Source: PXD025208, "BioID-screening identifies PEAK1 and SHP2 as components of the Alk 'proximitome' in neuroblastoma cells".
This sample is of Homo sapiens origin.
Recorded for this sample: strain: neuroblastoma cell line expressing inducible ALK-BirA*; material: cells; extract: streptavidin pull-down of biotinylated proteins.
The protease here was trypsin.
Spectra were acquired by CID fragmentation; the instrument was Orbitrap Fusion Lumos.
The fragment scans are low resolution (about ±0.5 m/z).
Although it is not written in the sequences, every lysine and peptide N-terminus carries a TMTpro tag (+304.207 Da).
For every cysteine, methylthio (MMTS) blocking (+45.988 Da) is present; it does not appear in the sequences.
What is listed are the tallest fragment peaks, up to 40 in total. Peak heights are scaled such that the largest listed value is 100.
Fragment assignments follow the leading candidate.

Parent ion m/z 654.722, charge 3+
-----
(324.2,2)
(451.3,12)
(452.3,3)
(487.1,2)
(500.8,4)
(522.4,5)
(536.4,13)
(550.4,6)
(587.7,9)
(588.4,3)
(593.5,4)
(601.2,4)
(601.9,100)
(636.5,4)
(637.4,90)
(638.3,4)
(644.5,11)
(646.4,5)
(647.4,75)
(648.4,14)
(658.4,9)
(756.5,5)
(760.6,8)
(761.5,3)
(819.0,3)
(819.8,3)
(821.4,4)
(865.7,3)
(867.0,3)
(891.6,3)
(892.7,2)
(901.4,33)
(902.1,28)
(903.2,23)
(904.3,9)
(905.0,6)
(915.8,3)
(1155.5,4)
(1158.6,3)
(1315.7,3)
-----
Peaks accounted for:
451.3	y1 +K
550.4	y2 +V
647.4	y3 +P
324.2	y3++
760.6	y4 +L
891.6	y5 +M
500.8	b4++
536.4	b5++ +A
601.9	b6++ +M
1315.7	b7 +L
658.4	b7++
756.5	b9++ +PV
452.3	y1 isotope
648.4	y3 isotope
761.5	y4 isotope
Proposed peptides:
#1 KGGCAMLPVK | 0.99
PTMs: only the fixed ones
Backbone bonds with an ion: 6 of 9
From protein: ALK tyrosine kinase receptor (ALK, Q9UM73)
Position in protein: 1285-1294
Measured neutral mass: 1961.144 Da
Order not fixed by the main ion series: K1-C4